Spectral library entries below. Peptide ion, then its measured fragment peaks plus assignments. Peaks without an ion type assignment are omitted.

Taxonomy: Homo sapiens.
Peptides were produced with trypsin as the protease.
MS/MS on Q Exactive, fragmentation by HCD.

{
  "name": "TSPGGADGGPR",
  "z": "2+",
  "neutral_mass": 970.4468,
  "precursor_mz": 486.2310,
  "moz": [127.087, 155.081, 157.108, 161.092, 175.119, 189.087, 255.144, 386.215, 392.191, 629.299, 686.323, 783.376],
  "int": [6, 8, 8, 21, 39, 12, 7, 21, 100, 9, 40, 29],
  "annotation": ["internal PG-28", "internal PG", "y1-18", "a2", "y1", "b2", "y2-17", "y4", "y9^2+", "y7", "y8", "y9"]
}
Reliability: high

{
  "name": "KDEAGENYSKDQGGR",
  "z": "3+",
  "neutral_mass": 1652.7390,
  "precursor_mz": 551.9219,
  "moz": [136.076, 175.119, 226.119, 417.221, 532.248, 546.247, 605.774, 660.343, 705.813, 747.378, 763.335, 910.442],
  "int": [97, 50, 50, 63, 94, 38, 36, 45, 33, 73, 100, 27],
  "annotation": ["Y immonium", "y1", "b2-18", "y4", "y5", "precursor-17^3+", "y11^2+", "y6", "y13^2+", "y7", "y14^2+", "y8"]
}
Reliability: high

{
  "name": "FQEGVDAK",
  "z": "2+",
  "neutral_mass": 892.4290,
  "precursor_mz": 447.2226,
  "moz": [101.071, 102.055, 120.081, 129.102, 130.087, 147.113, 157.097, 187.072, 200.139, 218.150, 259.108, 272.124, 276.134, 333.177, 364.682, 373.686, 401.169, 432.241, 489.268, 600.299, 618.311, 728.353, 729.340, 746.370],
  "int": [2, 2, 100, 18, 6, 12, 2, 3, 3, 28, 5, 4, 11, 10, 3, 1, 3, 2, 11, 5, 20, 1, 12, 7],
  "annotation": ["Q immonium", "E immonium", "F immonium", "y1-18", "y1-17", "y1", "internal GV", "internal EG", "y2-18", "y2", "b2-17", "internal GVD", "b2", "y3", "y7-18^2+", "y7^2+", "internal EGVD", "y4", "y5", "y6-18", "y6", "y7-18", "y7-17", "y7"]
}
Reliability: high

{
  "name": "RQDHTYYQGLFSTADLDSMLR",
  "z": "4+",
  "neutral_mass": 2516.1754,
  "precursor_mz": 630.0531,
  "moz": [104.053, 110.072, 120.081, 136.076, 175.119, 364.832, 392.180, 400.195, 401.189, 506.277, 546.748, 575.260, 621.307, 631.800, 734.383, 801.370, 849.412, 902.444, 1149.512],
  "int": [13, 12, 79, 32, 20, 11, 16, 14, 20, 40, 22, 100, 46, 40, 15, 13, 32, 11, 14],
  "annotation": ["M immonium", "H immonium", "F immonium", "Y immonium", "y1", "b8^3+", "b6-18^2+", "b3", "b6^2+", "y4", "b8^2+", "b9^2+", "y5", "b10^2+", "y6", "b6", "y7", "y8-18", "b9"]
}
Reliability: high

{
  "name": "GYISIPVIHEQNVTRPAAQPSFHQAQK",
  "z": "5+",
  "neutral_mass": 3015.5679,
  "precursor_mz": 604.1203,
  "moz": [221.091, 258.144, 310.213, 334.176, 346.210, 403.198, 447.272, 471.745, 474.268, 611.326, 704.370, 725.366, 758.396, 763.065, 828.437, 854.459, 942.478, 945.985, 954.499, 1019.018, 1087.549],
  "int": [53, 12, 16, 13, 20, 18, 11, 30, 20, 23, 15, 75, 23, 28, 100, 11, 41, 12, 18, 34, 19],
  "annotation": ["b2", "y2-17", "internal IPV", "b3", "y3", "b4-18", "internal PVIH", "y8^2+", "y4", "y5", "internal PVIHEQ", "y19^3+", "y6", "y20^3+", "y22^3+", "b15^2+", "y8", "y17-17^2+", "y17^2+", "y18^2+", "y19^2+"]
}
Reliability: high